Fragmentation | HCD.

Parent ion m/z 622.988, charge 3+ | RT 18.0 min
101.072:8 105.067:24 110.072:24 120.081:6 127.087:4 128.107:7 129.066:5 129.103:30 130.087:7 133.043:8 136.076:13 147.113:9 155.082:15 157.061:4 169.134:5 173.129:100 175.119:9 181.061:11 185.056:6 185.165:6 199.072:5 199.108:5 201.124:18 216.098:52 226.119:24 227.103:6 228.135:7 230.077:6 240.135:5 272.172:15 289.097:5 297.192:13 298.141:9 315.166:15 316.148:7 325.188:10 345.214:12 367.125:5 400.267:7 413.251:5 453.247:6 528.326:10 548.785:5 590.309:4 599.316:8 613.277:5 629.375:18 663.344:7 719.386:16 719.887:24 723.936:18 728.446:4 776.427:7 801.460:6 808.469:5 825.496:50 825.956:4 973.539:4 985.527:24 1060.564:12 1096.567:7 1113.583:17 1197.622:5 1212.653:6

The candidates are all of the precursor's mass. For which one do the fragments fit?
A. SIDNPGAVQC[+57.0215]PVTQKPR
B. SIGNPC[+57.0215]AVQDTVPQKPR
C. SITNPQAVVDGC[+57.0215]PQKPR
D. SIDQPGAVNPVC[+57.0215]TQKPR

Answer: A
The b and y ions that match come to 14 for A, 7 for B, 5 for C and 8 for D.

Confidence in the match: near certain
Fragment assignments: 101.072 [Imm-Q] | 127.087 [int PG-CO] | 129.066 [int GA] | 133.043 [Imm-C(cam)] | 155.082 [int PG] | 173.129 [a2] | 175.119 [y1] | 201.124 [b2] | 226.119 [int PGA] | 228.135 [int VQ] | 230.077 [int DN] | 272.172 [y2] | 289.097 [int QC[+57.0215]] | 298.141 [b3-H2O] | 316.148 [b3] | 325.188 [int PGAV] | 400.267 [y3] | 413.251 [y7 2+] | 453.247 [int PGAVQ] | 528.326 [y4] | 548.785 [y9-NH3 2+] | 613.277 [int PGAVQC[+57.0215]] | 629.375 [y5] | 719.386 [y13 2+] | 719.887 [y13 2+ isotope] | 728.446 [y6] | 808.469 [y7-NH3] | 825.496 [y7] | 985.527 [y8] | 1096.567 [y9-NH3] | 1113.583 [y9] | 1212.653 [y10]
Apparently also in the isolation window: SQVILGAHSITREEPTK [z=3] - 147.113 [y1] | 216.098 [b2] | 315.166 [b3] | 345.214 [y3] | 973.539 [y8] | 1060.564 [y9] | 1197.622 [y10]